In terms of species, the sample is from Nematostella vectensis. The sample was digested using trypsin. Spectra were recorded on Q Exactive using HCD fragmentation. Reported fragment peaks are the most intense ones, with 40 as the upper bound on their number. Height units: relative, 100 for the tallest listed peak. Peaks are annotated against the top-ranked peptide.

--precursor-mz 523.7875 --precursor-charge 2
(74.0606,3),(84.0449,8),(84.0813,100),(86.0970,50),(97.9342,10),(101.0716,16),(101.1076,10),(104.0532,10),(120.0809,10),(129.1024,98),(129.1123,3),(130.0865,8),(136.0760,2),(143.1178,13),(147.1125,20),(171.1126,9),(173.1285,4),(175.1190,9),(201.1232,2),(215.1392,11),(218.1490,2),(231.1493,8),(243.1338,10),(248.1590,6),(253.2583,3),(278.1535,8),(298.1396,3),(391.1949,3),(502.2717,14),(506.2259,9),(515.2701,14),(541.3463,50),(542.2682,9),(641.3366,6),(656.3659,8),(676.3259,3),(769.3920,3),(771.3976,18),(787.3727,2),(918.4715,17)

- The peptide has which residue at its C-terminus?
  It is arginine (R).

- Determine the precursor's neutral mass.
  The expression (m/z − 1.00728) × 2 evaluates to 1045.560 Da.

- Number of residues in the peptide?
  The peptide has 9 residues.

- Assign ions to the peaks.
  175.1190 y1 +R, 541.3463 y5, 656.3659 y6 +D, 771.3976 y7 +D, 918.4715 y8 +F, 391.1949 b3 +KFD, 506.2259 b4 +D, 101.1076 a1, 515.2701 precursor-NH3^2, 84.0813 imm(K-NH3), 120.0809 imm(F), 129.1123 imm(R)

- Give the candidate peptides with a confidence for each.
  1. KFDDPVVAR: 99%

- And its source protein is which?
  Uncharacterized protein (NEMVEDRAFT_v1g189485, A7SG65), residues 77 to 85.